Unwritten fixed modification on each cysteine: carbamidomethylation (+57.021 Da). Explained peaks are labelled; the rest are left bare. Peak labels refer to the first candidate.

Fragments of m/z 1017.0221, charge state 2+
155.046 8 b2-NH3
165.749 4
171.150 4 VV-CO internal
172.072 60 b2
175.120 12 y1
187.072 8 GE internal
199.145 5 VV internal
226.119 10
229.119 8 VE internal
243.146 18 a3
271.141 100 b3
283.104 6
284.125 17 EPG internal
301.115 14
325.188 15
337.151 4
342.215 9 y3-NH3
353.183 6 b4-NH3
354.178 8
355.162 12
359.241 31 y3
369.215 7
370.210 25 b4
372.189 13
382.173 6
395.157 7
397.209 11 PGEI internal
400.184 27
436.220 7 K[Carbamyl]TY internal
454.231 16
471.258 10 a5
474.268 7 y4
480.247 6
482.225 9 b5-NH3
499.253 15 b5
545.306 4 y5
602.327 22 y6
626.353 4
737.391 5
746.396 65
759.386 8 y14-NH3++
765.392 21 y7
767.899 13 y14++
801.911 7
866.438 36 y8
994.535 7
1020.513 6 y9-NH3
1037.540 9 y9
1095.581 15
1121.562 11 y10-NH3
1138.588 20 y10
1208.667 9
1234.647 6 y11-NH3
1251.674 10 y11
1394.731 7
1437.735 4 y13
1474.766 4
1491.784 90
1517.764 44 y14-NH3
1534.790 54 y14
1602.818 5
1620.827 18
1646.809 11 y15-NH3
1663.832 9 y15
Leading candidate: GNVVEPGEITK[Carbamyl]TYGADALR
Match confidence: 90%
Modified residues: carbamylation on K11; Elemental formula: C87H141N25O31; Calculated mass: 2032.0225 Da; Bond coverage: 15 of 18; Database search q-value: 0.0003; Source protein: Valine--tRNA ligase (valS, Q6LZP0); Location: 534-552; Neutral mass: 2032.030 Da; Order taken from the database: G1-N2, G7-E8, A17-L18

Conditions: Organism of origin: Methanococcus maripaludis. The study asks which genes and proteins of the methanogenic archaeon Methanococcus maripaludis respond to selenium supply. Five replicate cultures grown with selenite (culture 0) were serially passaged eight times in selenium-free medium (cultures 1 to 8), and the proteome and transcriptome of selenium-adequate and selenium-depleted cells were compared. Selenium sources and putative transporter mutants were further tested with a reporter strain. Sample details: strain: JJ (DSM 2067); genome: CP026606; material: cells; medium: McSe medium. The digest was prepared with trypsin. The fragmentation method was HCD, and the measurements were made on Q Exactive.